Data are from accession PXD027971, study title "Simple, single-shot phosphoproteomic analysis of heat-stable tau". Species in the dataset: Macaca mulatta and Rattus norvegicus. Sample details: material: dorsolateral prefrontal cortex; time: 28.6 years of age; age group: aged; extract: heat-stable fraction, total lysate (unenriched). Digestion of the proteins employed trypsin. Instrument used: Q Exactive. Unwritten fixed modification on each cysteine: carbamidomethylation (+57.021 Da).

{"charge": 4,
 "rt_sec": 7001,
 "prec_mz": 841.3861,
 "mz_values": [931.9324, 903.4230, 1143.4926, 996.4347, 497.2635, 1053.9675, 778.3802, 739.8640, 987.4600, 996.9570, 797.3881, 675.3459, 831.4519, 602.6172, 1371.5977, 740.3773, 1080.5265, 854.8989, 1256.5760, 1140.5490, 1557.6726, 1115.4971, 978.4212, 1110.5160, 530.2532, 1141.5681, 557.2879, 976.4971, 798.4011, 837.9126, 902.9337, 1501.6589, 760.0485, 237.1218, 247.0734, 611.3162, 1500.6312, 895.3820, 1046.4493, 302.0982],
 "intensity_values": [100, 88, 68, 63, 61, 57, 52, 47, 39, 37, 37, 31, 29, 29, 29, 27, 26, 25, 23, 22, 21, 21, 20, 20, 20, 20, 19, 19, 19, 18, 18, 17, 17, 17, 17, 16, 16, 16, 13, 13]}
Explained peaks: y8(2+) (497.2635), y10(2+) (611.3162), y11(2+) (675.3459), y12(2+) (739.8640), y13(2+) (797.3881), y14(2+) (854.8989), y15(2+) (903.4230), y15(3+) (602.6172), y16(2+) (931.9324), y18(2+) (1053.9675), y19(2+) (1110.5160), b7 (895.3820), b8 (996.4347), b9 (1143.4926), b10 (1256.5760), b11 (1371.5977), b12 (1500.6312), b13 (1557.6726), y8-NH3 (976.4971), y17-H2O(2+) (987.4600), b8-H2O (978.4212), a2 (237.1218), a9 (1115.4971), DEG internal (302.0982)
Likeliest peptide: YTEERESTFLDEGPDDEQEVPPREHTTR
Match confidence: very likely
Other possibilities: none
Formula: C141H212N40O56
Precursor mass error: +5.4 ppm
Intensity explained: 70%
Backbone bonds with an ion: 13 of 27
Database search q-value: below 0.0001